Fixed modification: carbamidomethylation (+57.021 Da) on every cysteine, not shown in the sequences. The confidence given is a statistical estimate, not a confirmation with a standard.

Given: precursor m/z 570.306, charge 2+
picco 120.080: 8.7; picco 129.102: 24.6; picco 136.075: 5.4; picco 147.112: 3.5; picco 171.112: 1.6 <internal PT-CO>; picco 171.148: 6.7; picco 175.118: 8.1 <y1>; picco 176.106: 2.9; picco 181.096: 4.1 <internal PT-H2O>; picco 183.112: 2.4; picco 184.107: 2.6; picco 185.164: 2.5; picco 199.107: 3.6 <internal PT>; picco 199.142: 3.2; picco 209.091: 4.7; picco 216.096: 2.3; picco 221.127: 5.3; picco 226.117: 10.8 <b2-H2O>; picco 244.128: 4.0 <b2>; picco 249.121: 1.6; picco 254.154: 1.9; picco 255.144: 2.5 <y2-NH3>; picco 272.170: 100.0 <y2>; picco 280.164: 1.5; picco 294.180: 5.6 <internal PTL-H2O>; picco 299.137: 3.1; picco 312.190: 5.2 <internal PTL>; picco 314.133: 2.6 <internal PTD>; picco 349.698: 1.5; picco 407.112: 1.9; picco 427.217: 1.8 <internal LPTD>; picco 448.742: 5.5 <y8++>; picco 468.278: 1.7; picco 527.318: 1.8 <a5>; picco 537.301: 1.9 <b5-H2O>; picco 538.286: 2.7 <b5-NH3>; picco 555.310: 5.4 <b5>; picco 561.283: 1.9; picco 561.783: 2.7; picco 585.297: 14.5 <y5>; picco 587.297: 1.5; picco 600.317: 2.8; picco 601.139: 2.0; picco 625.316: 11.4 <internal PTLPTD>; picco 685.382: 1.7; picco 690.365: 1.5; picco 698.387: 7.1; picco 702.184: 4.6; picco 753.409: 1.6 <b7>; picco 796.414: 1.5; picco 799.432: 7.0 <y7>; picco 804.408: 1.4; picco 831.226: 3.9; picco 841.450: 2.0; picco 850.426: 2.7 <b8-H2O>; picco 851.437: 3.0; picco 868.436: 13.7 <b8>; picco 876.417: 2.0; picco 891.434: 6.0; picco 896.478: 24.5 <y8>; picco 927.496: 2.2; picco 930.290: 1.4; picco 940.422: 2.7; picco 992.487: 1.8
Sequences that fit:
- DKPTLPTDPR, 98%
Modifications: none
Elemental formula: C49H82N14O17
Calculated mass: 1138.5982 Da
Share of listed intensity explained: 63%
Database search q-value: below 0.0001
Protein: DUF2013 domain-containing protein (CELE_F41G3.6, Q20287)
Precursor neutral mass: 1138.597 Da

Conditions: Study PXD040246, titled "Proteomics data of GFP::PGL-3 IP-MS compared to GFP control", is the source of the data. In terms of species, the sample is from Caenorhabditis elegans. The sample: material: embryos; treatment: heat stress (26 °C); extract: GFP-Trap immunoprecipitation. Enzyme: trypsin. Peptides were fragmented with HCD and the spectra were recorded on Orbitrap Exploris 480.